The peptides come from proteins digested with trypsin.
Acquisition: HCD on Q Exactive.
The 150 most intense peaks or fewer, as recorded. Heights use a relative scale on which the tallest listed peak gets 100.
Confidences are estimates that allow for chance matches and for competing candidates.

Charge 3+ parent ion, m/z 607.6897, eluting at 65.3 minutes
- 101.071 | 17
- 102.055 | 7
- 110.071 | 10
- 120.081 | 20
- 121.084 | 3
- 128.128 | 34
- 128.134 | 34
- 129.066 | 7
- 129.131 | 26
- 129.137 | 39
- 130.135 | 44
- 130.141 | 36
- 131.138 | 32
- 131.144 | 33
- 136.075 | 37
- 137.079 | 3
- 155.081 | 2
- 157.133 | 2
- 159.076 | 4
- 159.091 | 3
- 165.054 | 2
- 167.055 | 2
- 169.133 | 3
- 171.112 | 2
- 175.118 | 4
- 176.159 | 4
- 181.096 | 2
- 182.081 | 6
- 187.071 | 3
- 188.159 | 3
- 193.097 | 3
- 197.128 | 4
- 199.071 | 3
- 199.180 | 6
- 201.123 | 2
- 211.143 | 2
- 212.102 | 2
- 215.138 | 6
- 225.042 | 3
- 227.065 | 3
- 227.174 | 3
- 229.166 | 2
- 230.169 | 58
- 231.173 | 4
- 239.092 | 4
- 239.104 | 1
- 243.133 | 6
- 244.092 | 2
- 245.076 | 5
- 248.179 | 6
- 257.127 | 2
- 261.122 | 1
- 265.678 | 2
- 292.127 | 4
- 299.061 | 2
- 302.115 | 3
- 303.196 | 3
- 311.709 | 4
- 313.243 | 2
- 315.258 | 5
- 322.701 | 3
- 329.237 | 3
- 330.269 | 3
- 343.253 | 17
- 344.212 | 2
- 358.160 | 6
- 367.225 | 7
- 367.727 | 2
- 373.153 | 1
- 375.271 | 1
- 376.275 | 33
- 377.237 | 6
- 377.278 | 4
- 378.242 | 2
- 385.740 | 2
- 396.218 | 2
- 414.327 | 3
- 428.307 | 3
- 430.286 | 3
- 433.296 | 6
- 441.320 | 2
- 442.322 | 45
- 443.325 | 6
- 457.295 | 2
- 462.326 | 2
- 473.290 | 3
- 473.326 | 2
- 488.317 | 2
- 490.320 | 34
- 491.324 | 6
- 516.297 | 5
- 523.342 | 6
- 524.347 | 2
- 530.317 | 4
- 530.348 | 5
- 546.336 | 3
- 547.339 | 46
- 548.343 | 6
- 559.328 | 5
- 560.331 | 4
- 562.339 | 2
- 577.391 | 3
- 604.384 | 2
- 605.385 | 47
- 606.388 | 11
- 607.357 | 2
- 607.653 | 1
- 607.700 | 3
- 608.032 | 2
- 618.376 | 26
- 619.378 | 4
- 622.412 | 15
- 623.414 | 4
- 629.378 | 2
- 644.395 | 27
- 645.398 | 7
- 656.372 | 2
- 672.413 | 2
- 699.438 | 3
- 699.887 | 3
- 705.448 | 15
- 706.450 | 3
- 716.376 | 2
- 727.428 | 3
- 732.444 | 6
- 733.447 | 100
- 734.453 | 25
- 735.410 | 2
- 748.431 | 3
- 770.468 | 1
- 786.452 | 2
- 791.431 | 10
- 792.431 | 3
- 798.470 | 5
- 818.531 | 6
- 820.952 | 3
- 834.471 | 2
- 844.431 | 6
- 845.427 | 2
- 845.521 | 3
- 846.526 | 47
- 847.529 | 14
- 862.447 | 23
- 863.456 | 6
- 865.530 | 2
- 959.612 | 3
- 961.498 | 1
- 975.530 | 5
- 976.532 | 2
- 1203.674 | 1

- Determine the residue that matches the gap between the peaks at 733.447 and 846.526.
  The gap amounts to 113.079; the matching residue is leucine or isoleucine (L/I) at residue mass 113.084.

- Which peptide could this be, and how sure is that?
  (tmt)-LVYQIIEDAGNK(tmt) - 99%

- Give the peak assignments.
  376.275 -> y1, 490.320 -> y2, 547.339 -> y3, 618.376 -> y4, 862.447 -> y6, 975.530 -> y7, 343.253 -> b1, 442.322 -> b2, 605.385 -> b3, 733.447 -> b4, 846.526 -> b5, 959.612 -> b6, 1203.674 -> b8, 473.290 -> y2-NH3, 530.317 -> y3-NH3, 716.376 -> y5-NH3, 844.431 -> y6-H2O, 315.258 -> a1, 414.327 -> a2, 577.391 -> a3, 705.448 -> a4, 818.531 -> a5, 129.066 -> int AG, 159.076 -> int DA-CO, 187.071 -> int DA, 199.180 -> int II-CO, 215.138 -> int IE-CO, 227.065 -> int ED-H2O, 227.174 -> int II, 243.133 -> int IE, 244.092 -> int DAG, 245.076 -> int ED, 292.127 -> int YQ, 358.160 -> int IED, 101.071 -> immonium Q, 102.055 -> immonium E, 136.075 -> immonium Y, 230.169 -> tag ion, 128.128 -> reporter ion, 128.134 -> reporter ion, 129.131 -> reporter ion, 129.137 -> reporter ion, 130.135 -> reporter ion, 130.141 -> reporter ion, 131.138 -> reporter ion, 131.144 -> reporter ion, 137.079 -> immonium Y M+1, 231.173 -> tag ion M+1, 377.278 -> y1 M+1, 443.325 -> b2 M+1, 491.324 -> y2 M+1, 548.343 -> y3 M+1, 606.388 -> b3 M+1, 619.378 -> y4 M+1, 706.450 -> a4 M+1, 734.453 -> b4 M+1, 845.427 -> y6-H2O M+1, 847.529 -> b5 M+1, 863.456 -> y6 M+1, 976.532 -> y7 M+1